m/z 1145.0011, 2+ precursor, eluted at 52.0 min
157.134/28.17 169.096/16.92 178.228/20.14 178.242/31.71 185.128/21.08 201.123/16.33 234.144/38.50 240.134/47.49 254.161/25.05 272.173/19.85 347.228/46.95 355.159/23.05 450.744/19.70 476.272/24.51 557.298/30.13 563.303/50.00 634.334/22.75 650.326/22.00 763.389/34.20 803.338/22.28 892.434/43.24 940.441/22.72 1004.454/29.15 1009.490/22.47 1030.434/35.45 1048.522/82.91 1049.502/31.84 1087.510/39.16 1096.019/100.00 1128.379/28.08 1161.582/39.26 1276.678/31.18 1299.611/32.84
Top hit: AIEKDS[+79.9663]C[+57.0215]EDIGVEEASELSK (99%)
Modifications: phosphorylation on S6 and carbamidomethylation on C7; Formula: C90H150N23O42PS; Theoretical neutral mass: 2287.9767 Da; Intensity explained: 61%; Cleavages seen: 11 of 19; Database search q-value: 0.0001; Neutral mass: 2287.988 Da; Stretches of unproven order: A1-I2, E3-D5, S6-D9, G11-V12, S19-K20
Peaks accounted for: a2 (157.134); b2 (185.128); int. LS (201.123); y2 (234.144); y3 (347.228); y4 (476.272); b5 (557.298); y5 (563.303); y6 (634.334); y7 (763.389); y8 (892.434); b9-H3PO4 (1030.434); y10 (1048.522); precursor-H3PO4²⁺ (1096.019); b9 (1128.379); y11 (1161.582); b12-H3PO4 (1299.611)

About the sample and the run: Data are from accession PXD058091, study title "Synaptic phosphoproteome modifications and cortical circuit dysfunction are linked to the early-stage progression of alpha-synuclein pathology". The origin of the sample is Mus musculus. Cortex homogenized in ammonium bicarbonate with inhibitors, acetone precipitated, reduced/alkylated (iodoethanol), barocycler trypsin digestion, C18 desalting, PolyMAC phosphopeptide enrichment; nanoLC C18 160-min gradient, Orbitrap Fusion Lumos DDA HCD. Proteins were subjected to digestion with trypsin. Which instrument and fragmentation? Orbitrap Fusion Lumos and HCD.